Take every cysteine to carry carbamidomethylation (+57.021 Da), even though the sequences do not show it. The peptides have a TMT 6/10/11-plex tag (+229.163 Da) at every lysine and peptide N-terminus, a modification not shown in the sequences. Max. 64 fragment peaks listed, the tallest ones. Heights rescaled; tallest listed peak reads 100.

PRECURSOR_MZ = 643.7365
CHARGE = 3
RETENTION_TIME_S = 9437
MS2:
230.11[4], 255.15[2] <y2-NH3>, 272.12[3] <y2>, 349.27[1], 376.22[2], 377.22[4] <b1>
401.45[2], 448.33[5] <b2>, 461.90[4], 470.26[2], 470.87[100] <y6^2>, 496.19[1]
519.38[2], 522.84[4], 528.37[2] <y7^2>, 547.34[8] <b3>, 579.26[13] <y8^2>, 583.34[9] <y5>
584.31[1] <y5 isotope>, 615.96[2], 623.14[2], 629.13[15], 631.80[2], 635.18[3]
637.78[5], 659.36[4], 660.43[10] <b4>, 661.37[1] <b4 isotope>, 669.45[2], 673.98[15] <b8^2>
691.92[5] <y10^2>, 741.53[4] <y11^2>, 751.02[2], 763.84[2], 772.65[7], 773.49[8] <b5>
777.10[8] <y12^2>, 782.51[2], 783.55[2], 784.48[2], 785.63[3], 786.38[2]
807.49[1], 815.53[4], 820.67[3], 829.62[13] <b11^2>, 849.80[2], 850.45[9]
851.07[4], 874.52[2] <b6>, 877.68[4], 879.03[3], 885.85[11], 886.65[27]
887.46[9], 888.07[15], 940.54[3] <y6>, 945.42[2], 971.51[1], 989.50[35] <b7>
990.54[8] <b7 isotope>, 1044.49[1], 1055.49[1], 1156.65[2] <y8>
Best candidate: FAVLLTDKPTIPR
Posterior probability: 0.99
Intensity explained: 60%
From protein: Protein TASOR 2 (TASOR2, Q5VWN6)
Species: Homo sapiens
Neutral mass: 1928.188 Da
Residues whose order the peaks leave open: P9-I11, P12-R13

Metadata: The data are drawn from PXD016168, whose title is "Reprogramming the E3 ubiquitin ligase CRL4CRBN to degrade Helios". The sample was obtained from Homo sapiens. Sample details: run type: fraction series; strain: Jurkat; material: cells; health: T-cell acute lymphoblastic leukemia cell line; time: 4 hours; tmt channels: vehicle (DMSO) x3, ALV1 1 µM, ALV2 1 µM; fraction: 6. Protein cleavage by trypsin. MS instrument: Orbitrap Fusion Lumos | fragmentation: CID. Fragment masses are of low resolution, good to about 0.5 m/z.